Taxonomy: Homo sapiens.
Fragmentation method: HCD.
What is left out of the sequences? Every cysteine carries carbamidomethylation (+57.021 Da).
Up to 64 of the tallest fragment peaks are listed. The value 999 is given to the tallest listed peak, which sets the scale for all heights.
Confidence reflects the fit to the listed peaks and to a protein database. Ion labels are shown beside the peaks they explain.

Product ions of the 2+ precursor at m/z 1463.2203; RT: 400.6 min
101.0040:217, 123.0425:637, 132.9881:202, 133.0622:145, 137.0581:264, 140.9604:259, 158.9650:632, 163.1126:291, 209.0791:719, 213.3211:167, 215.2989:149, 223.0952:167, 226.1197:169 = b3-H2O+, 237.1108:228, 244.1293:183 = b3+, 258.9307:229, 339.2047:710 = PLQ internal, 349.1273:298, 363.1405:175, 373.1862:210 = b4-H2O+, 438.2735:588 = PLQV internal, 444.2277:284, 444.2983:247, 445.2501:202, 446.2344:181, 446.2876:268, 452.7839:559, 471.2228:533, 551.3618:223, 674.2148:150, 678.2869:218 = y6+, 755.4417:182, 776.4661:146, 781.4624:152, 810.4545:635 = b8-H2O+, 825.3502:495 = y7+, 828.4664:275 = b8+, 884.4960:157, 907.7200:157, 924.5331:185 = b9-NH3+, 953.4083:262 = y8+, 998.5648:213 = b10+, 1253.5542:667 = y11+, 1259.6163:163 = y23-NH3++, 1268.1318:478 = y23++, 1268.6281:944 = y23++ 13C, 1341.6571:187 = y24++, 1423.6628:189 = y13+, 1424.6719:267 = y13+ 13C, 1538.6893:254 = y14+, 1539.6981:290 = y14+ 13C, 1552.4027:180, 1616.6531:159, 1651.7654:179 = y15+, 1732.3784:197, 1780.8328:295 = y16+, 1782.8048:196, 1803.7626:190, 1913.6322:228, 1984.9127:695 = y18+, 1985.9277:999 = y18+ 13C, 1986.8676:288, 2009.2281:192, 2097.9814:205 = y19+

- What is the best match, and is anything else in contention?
  AATFPLQVLGFEIDAVNSVQFSNHTGY
How sure: 0.99

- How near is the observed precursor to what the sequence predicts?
  The theoretical m/z is 1463.2245, which gives an error of -2.9 ppm.

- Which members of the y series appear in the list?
  y6, y7, y8, y11, y13, y14, y15, y16, y18, y19, y23 and y24.

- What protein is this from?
  Pyridoxal kinase (PDXK, O00764), residues 23 to 49.

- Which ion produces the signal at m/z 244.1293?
  mz=244.1293; ion=b3+; description=the first 3 residues (AAT), charge 1+